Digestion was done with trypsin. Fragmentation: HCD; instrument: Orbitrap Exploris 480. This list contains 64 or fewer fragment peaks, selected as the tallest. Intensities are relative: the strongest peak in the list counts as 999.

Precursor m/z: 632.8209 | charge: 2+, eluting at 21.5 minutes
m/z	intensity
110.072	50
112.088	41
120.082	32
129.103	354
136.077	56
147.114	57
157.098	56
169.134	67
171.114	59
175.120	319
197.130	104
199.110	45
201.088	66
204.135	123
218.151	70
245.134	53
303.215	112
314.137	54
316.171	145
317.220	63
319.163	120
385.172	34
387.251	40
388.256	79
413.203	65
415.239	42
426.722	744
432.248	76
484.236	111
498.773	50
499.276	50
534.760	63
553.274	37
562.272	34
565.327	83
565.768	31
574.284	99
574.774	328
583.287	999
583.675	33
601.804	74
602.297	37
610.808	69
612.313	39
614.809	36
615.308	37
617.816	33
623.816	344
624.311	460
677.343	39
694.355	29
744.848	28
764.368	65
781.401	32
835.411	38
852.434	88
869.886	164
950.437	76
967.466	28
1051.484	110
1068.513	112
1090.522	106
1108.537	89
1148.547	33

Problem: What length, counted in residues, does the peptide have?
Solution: The peptide is 11 residues long.

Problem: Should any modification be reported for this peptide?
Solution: No modification to report.

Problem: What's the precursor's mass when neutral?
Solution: Using (m/z − 1.00728) × 2, the mass is 1263.627 Da.

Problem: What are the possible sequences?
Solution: VPTDASEFSRR
Confidence: secure

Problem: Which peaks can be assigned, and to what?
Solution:
* 112.09 = imm. R-NH3
* 120.08 = imm. F
* 169.13 = a2
* 171.11 = internal-PT-CO
* 175.12 = y1
* 197.13 = b2
* 199.11 = internal-PT
* 314.14 = internal-PTD
* 385.17 = internal-PTDA
* 413.20 = b4
* 426.72 = y7++
* 534.76 = y9++
* 565.33 = y4
* 574.28 = y10-H2O++
* 574.77 = y10-NH3++
* 583.29 = y10++
* 623.82 = parent-H2O++
* 624.31 = parent-NH3++
* 677.34 = y5-NH3
* 764.37 = y6-NH3
* 781.40 = y6
* 835.41 = y7-NH3
* 852.43 = y7
* 950.44 = y8-NH3
* 967.47 = y8
* 1051.48 = y9-NH3
* 1068.51 = y9
* 1090.52 = b10
* 1148.55 = y10-NH3

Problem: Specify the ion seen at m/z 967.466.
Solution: The ion y8 gives the peak at m/z 967.466; it corresponds to the last 8 residues (DASEFSRR), charge 1+.

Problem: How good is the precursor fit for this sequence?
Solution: Error +5.1 ppm vs. calculated m/z 632.8177.